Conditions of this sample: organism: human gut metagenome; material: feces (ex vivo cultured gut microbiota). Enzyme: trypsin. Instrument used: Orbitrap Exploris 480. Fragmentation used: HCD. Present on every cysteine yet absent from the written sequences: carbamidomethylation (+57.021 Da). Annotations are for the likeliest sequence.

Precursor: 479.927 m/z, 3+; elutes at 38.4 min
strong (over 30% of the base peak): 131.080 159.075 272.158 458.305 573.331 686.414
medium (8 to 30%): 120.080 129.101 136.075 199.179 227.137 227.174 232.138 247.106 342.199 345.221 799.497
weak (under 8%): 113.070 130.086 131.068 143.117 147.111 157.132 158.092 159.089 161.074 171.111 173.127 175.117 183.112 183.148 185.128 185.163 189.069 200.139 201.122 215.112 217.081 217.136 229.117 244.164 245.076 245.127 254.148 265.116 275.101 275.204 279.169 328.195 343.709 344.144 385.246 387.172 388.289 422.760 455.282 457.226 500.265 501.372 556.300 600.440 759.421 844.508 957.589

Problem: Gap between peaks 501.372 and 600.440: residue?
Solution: Spacing 99.068 -> valine (V), residue mass 99.068.

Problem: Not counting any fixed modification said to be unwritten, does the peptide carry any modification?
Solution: Negative.

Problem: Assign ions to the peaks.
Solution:
y1	147.111
y2	275.204
y3	388.289
y4	501.372
y5	600.440
y7	844.508
y7++	422.760
y8	957.589
y10++	573.331
y1-H2O	129.101
y1-NH3	130.086
b2-H2O	275.101
a2	265.116
internal EVL	342.199
internal DEV	344.144
internal EVLI	455.282
internal IDEV	457.226
immonium Y	136.075

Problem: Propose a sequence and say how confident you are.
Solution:
1. EYGMIDEVLIKK [99%]

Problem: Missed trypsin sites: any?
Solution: The count is 1, after K11.

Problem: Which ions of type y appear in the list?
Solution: y1, y2, y3, y4, y5, y7, y8 and y10.

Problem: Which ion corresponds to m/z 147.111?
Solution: At m/z 147.111 the ion is y1, which denotes the last residue (K), charge 1+.